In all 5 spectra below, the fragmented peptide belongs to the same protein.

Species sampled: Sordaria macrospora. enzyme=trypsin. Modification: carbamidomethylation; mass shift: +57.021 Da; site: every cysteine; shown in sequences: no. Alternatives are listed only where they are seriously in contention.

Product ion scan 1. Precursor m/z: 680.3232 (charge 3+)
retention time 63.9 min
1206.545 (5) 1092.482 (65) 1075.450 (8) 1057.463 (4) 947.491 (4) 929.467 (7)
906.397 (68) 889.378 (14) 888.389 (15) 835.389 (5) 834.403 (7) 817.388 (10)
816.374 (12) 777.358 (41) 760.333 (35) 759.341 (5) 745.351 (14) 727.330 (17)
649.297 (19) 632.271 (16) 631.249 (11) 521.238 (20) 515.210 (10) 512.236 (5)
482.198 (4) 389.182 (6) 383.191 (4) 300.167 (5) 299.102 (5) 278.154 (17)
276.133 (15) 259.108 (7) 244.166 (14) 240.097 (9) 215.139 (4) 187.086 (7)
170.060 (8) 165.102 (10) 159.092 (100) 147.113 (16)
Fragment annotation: immonium W 159.092, y7 906.397, y8 1092.482, y6 777.358, y6-NH3 760.333, y4 521.238, y5 649.297, y2 278.154, y1 147.113, y5-NH3 632.271, b2 276.133, y7-H2O 888.389, b7-H2O 745.351, y7-NH3 889.378, y8-NH3 1075.450, b2-NH3 259.108, b8 834.403, b9-H2O 929.467, y6^2 389.182, y6-H2O 759.341, b9 947.491, int. LT 215.139
Top hit: FQEGLTSALWEQQNEMK
How sure: high

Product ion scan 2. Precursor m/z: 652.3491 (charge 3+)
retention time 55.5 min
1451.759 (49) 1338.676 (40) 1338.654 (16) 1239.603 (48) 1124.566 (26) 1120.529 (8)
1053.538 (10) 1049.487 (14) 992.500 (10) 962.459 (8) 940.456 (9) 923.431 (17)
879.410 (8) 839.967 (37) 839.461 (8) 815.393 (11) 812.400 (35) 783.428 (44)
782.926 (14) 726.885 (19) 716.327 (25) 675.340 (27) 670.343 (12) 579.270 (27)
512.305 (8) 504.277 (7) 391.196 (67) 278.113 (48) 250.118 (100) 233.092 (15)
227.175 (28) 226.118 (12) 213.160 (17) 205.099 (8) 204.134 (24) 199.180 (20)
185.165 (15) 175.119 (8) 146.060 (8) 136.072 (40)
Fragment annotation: a2 250.118, b3 391.196, y14 1451.759, y12 1239.603, b2 278.113, y13 1338.676, y8 812.400, int. LL 227.175, y7 675.340, y11 1124.566, y2 204.134, int. LL-CO 199.180, int. LV 213.160, y9-NH3 923.431, int. LV-CO 185.165, y15^2 782.926, y10 1053.538, y9 940.456, y16^2 839.461, b4 504.277
Top hit: NYLLLVDALQHGGKNDGK
How sure: high

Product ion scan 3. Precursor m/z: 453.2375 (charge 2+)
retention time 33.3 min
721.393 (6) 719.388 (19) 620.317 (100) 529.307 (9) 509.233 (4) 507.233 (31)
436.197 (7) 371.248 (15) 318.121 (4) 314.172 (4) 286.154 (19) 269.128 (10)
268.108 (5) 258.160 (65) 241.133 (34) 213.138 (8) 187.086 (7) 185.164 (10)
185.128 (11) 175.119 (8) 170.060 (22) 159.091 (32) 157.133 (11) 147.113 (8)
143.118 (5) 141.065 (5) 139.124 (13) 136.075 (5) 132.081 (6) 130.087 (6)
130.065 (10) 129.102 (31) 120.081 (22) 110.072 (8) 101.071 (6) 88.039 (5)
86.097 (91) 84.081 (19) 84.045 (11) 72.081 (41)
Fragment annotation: y5 620.317, immonium L/I 86.097, a2 258.160, immonium V 72.081, immonium W 159.091, y4 507.233, y6 719.388, b2 286.154, a3 371.248, int. LA 185.128, int. LA-CO 157.133, y1 175.119, y3 436.197, y2-NH3 318.121
Top hit: WVLATCR
How sure: high

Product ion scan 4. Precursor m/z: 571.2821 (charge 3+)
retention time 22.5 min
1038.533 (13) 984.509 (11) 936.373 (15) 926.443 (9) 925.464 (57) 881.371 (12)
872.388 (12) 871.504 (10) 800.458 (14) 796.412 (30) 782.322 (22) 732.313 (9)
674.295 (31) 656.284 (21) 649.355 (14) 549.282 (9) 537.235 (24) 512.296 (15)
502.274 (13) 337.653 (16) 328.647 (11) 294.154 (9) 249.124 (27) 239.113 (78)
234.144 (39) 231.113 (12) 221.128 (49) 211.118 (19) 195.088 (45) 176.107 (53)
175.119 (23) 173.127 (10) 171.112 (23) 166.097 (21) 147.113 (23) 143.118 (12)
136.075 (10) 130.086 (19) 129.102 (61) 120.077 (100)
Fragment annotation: b2 239.113, y1-H2O 129.102, y8 925.464, y2 234.144, b6 674.295, y7 796.412, b5 537.235, y1 147.113, b6-H2O 656.284, y1-NH3 130.086, a2 211.118, b6^2 337.653, y6 649.355, y9 1038.533, b6-H2O^2 328.647
Top hit: HTPSNHLEFSTNISK
How sure: fairly high

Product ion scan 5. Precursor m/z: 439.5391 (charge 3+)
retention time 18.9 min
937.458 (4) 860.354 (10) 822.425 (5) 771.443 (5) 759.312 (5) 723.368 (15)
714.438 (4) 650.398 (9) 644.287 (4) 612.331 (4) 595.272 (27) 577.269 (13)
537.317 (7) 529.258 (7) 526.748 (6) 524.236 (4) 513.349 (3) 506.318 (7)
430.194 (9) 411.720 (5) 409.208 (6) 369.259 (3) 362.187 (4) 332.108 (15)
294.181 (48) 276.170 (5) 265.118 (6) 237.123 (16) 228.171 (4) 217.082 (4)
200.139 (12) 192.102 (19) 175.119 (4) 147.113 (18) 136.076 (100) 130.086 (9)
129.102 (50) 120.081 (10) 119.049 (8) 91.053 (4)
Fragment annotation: immonium Y 136.076, y1-H2O 129.102, y2 294.181, y5 595.272, y1 147.113, a2 237.123, y6 723.368, int. TDD 332.108, y10^2 577.269, int. KA 200.139, immonium F 120.081, y1-NH3 130.086, int. KADD 430.194, y3 409.208, y9^2 526.748, b2 265.118, y7^2 411.720, y2-H2O 276.170, y4 524.236, y8 937.458, int. TD 217.082, y6^2 362.187, int. VK 228.171
Top hit: YTDDVKADDFK
How sure: high

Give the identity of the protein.
Uncharacterized protein (SMACR_06049, A0A8S8ZIT9).

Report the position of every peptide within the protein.
FQEGLTSALWEQQNEMK (149-165), HTPSNHLEFSTNISK (258-272), WVLATCR (432-438), NYLLLVDALQHGGKNDGK (439-456), YTDDVKADDFK (539-549).

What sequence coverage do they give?
covered=68; length=617 residues; coverage=11%